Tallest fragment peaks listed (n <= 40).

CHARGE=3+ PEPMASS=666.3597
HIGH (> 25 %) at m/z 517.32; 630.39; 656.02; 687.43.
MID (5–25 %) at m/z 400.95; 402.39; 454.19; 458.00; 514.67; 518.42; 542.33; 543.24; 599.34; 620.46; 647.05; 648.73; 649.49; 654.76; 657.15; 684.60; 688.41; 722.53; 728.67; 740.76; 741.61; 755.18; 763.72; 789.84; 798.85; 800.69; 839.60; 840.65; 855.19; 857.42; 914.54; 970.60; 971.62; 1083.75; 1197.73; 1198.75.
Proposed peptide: EGEGVASQVLLNLGLDLNR, probability 99%
Calculated monoisotopic mass: 1996.0589 Da
Precursor error: -0.8 ppm
Bonds covered: 11 of 18
Order not shown by the fragments: E1-V5, S7-Q8, G14-L15, N18-R19
Peak identities:
402.39	y3+
517.32	y4+
687.43	y6+
800.69	y7+
400.95	y7++
914.54	y8+
458.00	y8++
514.67	y9++
620.46	y11++
763.72	y14++
543.24	b6+
857.42	b9+
970.60	b10+
1083.75	b11+
542.33	b11++
1197.73	b12+
599.34	b12++
656.02	b13++
798.85	b16++
855.19	b17++
454.19	b5-H2O+
647.05	b13-H2O++
630.39	y5+ or b7+
684.60	y12++ or b14++
518.42	y4+ M+1
688.41	y6+ M+1
971.62	b10+ M+1
1198.75	b12+ M+1

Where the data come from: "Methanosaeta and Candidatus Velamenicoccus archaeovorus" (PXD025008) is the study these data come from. Experimental condition: run type: fraction series; organism: Methanosaeta and Candidatus Velamenicoccus archaeovorus (enrichment culture); material: cells; medium: methanogenic medium with limonene as carbon source; extract: 10 000 S pellet (10kS cells); fraction: gel slice 02. The digestion used trypsin. The peptide ions were fragmented by CID; the mass spectrometer was LTQ Orbitrap Velos. The fragment scans are low resolution (about ±0.5 m/z).